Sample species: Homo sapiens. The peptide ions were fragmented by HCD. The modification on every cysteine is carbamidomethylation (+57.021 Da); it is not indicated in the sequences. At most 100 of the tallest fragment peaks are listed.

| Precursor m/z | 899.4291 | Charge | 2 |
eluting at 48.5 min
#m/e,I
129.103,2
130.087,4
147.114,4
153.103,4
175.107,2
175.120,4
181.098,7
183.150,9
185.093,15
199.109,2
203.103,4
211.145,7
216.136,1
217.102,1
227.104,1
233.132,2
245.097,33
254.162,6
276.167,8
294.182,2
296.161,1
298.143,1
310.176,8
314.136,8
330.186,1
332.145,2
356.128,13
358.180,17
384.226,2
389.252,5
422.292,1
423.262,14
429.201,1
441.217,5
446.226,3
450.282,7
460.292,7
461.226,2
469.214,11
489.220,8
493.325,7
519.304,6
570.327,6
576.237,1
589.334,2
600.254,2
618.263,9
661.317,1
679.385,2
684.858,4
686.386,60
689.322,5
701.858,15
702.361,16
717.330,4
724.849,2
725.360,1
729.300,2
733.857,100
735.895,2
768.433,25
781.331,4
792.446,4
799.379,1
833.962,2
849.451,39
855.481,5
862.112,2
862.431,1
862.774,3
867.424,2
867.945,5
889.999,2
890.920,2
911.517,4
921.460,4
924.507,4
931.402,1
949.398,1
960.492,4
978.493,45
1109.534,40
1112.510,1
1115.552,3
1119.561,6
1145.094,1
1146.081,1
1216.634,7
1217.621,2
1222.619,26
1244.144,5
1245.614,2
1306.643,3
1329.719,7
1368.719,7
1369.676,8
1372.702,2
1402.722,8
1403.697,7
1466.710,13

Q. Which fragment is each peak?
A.
- y1, 175.120
- y2, 276.167
- y3, 389.252
- y4, 460.292
- y5, 589.334
- y6, 686.386
- y7, 849.451
- y8, 978.493
- y9, 1109.534
- y10, 1222.619
- y12, 1466.710
- y12(2+), 733.857
- b2, 203.103
- b3, 332.145
- b4, 429.201
- b5, 576.237
- b6, 689.322
- b8, 949.398
- y8-18, 960.492
- y12-64(2+), 701.858
- y12-18(2+), 724.849
- b2-18, 185.093
- b3-18, 314.136
- b8-18, 931.402
- a2, 175.107
- parent-64(2+), 867.424
- parent-17(2+), 890.920
- int. EP-28, 199.109
- int. PM(+15.99)-28, 217.102
- int. EP, 227.104
- int. PM(+15.99), 245.097
- int. PEA, 298.143
- int. PM(+15.99)L, 358.180
- int. PM(+15.99)LM, 489.220
- int. PM(+15.99)LME, 618.263
- int. PM(+15.99)LMEY, 781.331
- y12-64(2+)+i, 702.361

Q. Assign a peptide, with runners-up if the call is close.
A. TTEPM(+15.99)LMEYPEAITR
Reliability: secure